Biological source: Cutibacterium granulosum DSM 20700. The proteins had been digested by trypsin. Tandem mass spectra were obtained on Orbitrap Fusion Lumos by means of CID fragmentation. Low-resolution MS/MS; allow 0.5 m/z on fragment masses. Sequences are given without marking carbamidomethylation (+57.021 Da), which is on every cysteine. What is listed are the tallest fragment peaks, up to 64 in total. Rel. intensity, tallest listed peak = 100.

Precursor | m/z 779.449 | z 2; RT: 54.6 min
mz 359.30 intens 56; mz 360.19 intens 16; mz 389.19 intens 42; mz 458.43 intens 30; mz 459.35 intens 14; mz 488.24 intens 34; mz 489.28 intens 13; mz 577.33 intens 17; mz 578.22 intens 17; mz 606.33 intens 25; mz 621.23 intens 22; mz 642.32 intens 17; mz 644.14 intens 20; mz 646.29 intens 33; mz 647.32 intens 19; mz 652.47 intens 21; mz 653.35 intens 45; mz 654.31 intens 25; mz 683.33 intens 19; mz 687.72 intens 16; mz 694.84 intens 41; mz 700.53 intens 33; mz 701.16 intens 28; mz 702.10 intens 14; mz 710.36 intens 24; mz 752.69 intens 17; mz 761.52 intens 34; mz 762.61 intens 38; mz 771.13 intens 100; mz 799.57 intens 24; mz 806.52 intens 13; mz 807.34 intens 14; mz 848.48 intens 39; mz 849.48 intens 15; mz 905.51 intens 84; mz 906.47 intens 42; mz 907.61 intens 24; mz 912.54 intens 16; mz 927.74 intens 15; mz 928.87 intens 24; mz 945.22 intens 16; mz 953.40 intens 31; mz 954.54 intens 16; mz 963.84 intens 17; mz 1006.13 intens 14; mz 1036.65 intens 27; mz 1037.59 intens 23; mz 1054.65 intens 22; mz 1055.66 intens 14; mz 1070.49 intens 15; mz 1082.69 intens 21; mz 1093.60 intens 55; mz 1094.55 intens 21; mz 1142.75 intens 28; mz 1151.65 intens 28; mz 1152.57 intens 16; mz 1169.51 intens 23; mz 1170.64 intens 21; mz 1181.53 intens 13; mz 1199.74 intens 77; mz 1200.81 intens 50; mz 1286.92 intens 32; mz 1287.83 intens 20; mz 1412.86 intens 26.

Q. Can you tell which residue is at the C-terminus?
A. Lysine (K).

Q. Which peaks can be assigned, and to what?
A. 359.30 y_3+ or b_4+, 458.43 y_4+, 644.14 y_12++, 700.53 y_6+, 799.57 y_7+, 927.74 y_8+, 1082.69 b_11-H2O+, 1142.75 y_10+, 1199.74 y_11+, 1200.81 y_11+ isotope, 1286.92 y_12+, 1287.83 y_12+ isotope

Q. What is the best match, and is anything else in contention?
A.
- ASLSGSQQVELVLVK: secure

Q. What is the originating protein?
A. Tetratricopeptide repeat protein (L860_03310, A0A9X5LU48), residues 251 to 265; the same sequence is also encoded elsewhere (other genes: 2).

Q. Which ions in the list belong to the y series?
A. y4, y6, y7, y8, y10, y11 and y12.

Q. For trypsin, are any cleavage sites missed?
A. No missed cleavages.

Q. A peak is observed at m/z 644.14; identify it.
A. m/z 644.14 represents y_12++, namely the last 12 residues (SGSQQVELVLVK), charge 2+.